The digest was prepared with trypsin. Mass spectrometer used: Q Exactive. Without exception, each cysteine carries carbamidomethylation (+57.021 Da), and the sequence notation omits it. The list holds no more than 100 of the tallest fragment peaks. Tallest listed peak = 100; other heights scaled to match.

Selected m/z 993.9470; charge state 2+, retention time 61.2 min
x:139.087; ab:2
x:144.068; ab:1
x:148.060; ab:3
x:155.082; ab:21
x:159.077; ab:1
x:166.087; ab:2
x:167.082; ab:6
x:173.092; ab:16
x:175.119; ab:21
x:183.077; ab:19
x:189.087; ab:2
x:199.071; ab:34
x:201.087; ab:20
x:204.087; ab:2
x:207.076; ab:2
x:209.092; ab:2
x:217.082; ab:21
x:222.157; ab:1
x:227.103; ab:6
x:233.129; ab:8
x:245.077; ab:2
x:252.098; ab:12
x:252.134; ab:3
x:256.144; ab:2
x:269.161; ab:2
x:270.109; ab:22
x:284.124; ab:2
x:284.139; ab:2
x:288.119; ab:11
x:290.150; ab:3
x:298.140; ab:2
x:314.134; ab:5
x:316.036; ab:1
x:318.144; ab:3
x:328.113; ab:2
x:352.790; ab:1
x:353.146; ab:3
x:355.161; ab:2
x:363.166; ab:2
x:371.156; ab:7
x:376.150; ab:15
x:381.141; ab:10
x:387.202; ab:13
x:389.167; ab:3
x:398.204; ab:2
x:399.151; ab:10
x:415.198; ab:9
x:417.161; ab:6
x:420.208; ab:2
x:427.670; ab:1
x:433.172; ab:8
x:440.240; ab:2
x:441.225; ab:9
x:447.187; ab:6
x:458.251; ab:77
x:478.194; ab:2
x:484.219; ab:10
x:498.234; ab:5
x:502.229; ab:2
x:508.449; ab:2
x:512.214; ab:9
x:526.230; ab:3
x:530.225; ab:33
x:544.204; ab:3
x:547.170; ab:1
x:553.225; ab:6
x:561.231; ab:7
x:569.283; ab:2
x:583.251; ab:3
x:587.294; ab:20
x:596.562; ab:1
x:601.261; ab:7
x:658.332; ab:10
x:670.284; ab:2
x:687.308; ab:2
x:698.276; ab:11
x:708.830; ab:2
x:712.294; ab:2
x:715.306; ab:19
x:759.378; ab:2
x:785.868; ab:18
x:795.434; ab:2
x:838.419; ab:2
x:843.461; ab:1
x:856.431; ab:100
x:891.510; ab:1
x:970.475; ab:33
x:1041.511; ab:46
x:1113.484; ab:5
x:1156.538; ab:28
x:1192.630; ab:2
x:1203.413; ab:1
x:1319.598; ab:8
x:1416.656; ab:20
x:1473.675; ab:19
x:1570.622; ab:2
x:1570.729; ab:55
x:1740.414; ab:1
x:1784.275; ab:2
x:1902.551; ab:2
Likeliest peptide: EASEPGPYDANPTAEPWR, 99%
PTMs: none
Chemical formula: C87H123N23O31
Calculated monoisotopic mass: 1985.8755 Da
Share of listed intensity explained: 82%
Backbone bonds with an ion: 15 of 17
Precursor neutral mass: 1985.879 Da
Order taken from the database: E1-A2, P16-W17
Ions assigned: int. PG (155.082), int. AS (159.077), a2 (173.092), y1 (175.119), b2-H2O (183.077), int. SE-CO (189.087), int. SE-H2O (199.071), b2 (201.087), int. EP-H2O (209.092), int. SE (217.082), int. EP (227.103), int. PGP (252.134), int. PW-CO (256.144), b3-H2O (270.109), int. EPG (284.124), int. PW (284.139), b3 (288.119), int. AEP (298.140), int. SEP (314.134), int. GPY (318.144), int. SEPG (371.156), int. PYD (376.150), a4 (389.167), b4-H2O (399.151), int. PGPY (415.198), b4 (417.161), int. GPYD (433.172), y3-H2O (440.240), y3-NH3 (441.225), int. PYDA (447.187), y3 (458.251), int. AEPW (484.219), int. PGPYD (530.225), b6-H2O (553.225), int. PYDAN (561.231), y4-H2O (569.283), y4 (587.294), int. PGPYDA (601.261), y5 (658.332), y12++ (708.830), y6 (759.378), y14++ (785.868), y7-H2O (838.419), y7 (856.431), y8 (970.475), y9 (1041.511), y10 (1156.538), y11 (1319.598), y12 (1416.656), y13 (1473.675), y14 (1570.729)